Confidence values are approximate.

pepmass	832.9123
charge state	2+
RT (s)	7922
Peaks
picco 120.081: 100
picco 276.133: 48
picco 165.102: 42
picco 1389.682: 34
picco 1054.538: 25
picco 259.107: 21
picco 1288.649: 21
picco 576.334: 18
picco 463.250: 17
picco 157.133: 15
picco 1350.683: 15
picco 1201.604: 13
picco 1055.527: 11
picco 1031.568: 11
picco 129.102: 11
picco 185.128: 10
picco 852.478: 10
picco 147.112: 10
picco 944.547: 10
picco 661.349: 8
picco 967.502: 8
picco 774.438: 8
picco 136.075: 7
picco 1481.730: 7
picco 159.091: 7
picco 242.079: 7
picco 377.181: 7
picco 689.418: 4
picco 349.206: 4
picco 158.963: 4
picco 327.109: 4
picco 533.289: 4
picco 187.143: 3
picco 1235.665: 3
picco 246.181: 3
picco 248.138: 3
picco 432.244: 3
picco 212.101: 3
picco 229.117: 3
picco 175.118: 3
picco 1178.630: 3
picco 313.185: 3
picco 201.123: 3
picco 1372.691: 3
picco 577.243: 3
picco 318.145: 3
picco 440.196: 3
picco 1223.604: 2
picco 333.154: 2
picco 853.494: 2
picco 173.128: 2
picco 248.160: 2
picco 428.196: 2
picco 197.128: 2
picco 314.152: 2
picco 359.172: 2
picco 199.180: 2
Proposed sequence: FQTSFSDYLLNTTK 0.99
Modified residues: none
Chemical formula: C76H113N17O25
Share of listed intensity explained: 62%
Source protein: Suppressor of yeast profilin deletion (SYP1, P25623)
Organism: Saccharomyces cerevisiae
Observed mass: 1663.810 Da
Marked peaks: F immonium (120.081); y1-18 (129.102); Y immonium (136.075); y1 (147.112); a2 (248.138); y2 (248.160); b2-17 (259.107); b2 (276.133); y3 (349.206); b3-18 (359.172); b3 (377.181); y4 (463.250); y5 (576.334); y6 (689.418); y7 (852.478); y8 (967.502); y9 (1054.538); y10 (1201.604); y11 (1288.649); y12 (1389.682)

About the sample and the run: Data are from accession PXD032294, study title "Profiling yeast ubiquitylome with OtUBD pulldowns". In terms of species, the sample is from Saccharomyces cerevisiae. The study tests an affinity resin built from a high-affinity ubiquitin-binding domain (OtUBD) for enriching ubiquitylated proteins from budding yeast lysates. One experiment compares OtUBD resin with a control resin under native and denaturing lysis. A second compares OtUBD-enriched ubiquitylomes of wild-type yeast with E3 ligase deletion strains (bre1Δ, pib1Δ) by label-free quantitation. The sample: material: whole cell lysate, affinity pulldown eluate; medium: YPD; time: mid-exponential phase. The digestion used trypsin. MS instrument: Q Exactive.